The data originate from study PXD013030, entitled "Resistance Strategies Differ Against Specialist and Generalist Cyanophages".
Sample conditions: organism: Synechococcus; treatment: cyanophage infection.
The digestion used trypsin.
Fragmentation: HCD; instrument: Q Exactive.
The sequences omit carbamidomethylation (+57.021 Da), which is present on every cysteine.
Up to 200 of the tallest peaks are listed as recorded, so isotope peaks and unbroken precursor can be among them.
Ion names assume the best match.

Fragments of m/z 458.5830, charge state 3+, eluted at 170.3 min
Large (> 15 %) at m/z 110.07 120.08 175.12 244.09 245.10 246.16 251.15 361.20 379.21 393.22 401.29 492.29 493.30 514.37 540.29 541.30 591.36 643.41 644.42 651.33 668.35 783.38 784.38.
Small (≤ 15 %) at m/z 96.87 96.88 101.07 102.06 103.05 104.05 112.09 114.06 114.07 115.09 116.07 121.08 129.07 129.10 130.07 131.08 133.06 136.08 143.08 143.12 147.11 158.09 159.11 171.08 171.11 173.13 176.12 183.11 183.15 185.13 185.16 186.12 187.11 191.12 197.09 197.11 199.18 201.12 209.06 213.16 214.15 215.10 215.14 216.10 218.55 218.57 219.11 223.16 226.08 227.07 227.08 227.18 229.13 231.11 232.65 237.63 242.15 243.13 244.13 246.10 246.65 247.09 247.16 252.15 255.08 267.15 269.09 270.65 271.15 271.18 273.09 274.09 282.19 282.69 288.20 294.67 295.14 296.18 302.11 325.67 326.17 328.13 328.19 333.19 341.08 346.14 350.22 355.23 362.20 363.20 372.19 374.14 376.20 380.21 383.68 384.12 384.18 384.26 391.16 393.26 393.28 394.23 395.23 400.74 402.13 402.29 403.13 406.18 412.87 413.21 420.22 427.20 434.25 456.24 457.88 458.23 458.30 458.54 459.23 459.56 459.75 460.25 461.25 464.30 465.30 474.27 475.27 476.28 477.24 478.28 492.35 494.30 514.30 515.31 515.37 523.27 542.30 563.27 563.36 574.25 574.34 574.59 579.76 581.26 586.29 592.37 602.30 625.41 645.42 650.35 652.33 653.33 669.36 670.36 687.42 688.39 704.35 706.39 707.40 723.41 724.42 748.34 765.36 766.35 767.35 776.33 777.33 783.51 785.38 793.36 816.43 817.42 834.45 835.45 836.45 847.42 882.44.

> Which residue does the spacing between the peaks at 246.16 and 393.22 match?
gap=147.06; residue=phenylalanine (F); residue mass=147.07

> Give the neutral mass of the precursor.
It comes to 1372.727 Da, via (m/z − 1.00728) × 3.

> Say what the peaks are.
175.12 y1 +R, 246.16 y2 +A, 393.22 y3 +F, 197.11 y3(2+), 540.29 y4 +F, 270.65 y4(2+), 668.35 y5 +Q, 783.38 y6 +D, 882.44 y7 +V, 251.15 b2 +HL, 379.21 b3 +Q, 492.29 b4 +L, 246.65 b4(2+), 591.36 b5 +V, 296.18 b5(2+), 706.39 b6 +D, 834.45 b7 +Q, 158.09 y1-NH3, 229.13 y2-NH3, 376.20 y3-NH3, 523.27 y4-NH3, 651.33 y5-NH3, 766.35 y6-NH3, 383.68 y6-NH3(2+), 361.20 b3-H2O, 475.27 b4-NH3, 574.34 b5-NH3, 816.43 b7-H2O, 817.42 b7-NH3, 223.16 a2, 464.30 a4, 563.36 a5, 185.16 LV-CO internal, 187.11 VD-CO internal, 191.12 FA-CO internal, 213.16 LV internal, 214.15 LQ-CO internal, 215.10 VD internal, 216.10 DQ-CO internal, 219.11 FA internal, 242.15 LQ internal, 244.09 DQ internal, 267.15 FF-CO internal, 295.14 FF internal, 328.19 LVD internal, 355.23 LQL internal, 391.16 DQF internal, 456.24 QLVD internal, 101.07 Imm-Q, 110.07 Imm-H, 112.09 Imm-R-NH3, 120.08 Imm-F, 121.08 Imm-F isotope, 176.12 y1 isotope, 247.16 y2 isotope, 252.15 b2 isotope, 271.15 y4(2+) isotope, 362.20 b3-H2O isotope, 380.21 b3 isotope, 394.23 y3 isotope, 395.23 y3 2nd isotope, 465.30 a4 isotope, 493.30 b4 isotope, 494.30 b4 2nd isotope, 541.30 y4 isotope, 542.30 y4 2nd isotope, 592.37 b5 isotope, 652.33 y5-NH3 isotope, 653.33 y5-NH3 2nd isotope, 669.36 y5 isotope, 670.36 y5 2nd isotope, 707.40 b6 isotope, 767.35 y6-NH3 isotope, 784.38 y6 isotope, 785.38 y6 2nd isotope, 835.45 b7 isotope, 836.45 b7 2nd isotope

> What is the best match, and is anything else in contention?
HLQLVDQFFAR, very strong, 99%